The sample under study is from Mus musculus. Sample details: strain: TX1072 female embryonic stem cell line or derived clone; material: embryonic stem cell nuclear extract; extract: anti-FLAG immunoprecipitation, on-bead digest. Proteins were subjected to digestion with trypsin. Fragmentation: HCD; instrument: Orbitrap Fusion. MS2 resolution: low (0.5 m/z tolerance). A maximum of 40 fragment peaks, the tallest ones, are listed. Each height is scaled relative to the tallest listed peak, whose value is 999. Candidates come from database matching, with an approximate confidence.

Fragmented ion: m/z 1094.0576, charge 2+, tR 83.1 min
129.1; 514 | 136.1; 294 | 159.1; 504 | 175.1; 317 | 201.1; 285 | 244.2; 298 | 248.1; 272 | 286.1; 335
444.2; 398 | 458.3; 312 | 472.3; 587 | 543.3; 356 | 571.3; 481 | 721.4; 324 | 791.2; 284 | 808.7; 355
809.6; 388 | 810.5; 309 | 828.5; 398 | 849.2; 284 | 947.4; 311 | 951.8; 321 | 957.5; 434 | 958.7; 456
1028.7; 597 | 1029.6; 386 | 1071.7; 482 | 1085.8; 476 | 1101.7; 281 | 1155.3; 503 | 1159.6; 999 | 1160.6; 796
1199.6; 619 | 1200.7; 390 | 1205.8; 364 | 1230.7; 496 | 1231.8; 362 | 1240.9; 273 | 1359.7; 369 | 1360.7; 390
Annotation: 1159.6 = y10; 1160.6 = y10 iso1; 1028.7 = b9; 472.3 = b4; 129.1 = y1-H2O; 159.1 = immonium W; 1230.7 = y11; 571.3 = b5; 957.5 = b8; 828.5 = b7; 1360.7 = y12 iso1; 1029.6 = b9 iso1; 1359.7 = y12; 1231.8 = y11 iso1; 543.3 = a5; 286.1 = b3; 721.4 = y6; 951.8 = y16²⁺; 947.4 = y8; 248.1 = y2
Suggested sequence: GLDWVKEEAPDILCLQETK (very strong)
Calculated mass: 2186.0929 Da
Cleavages seen: 9 of 18
Measured neutral mass: 2186.101 Da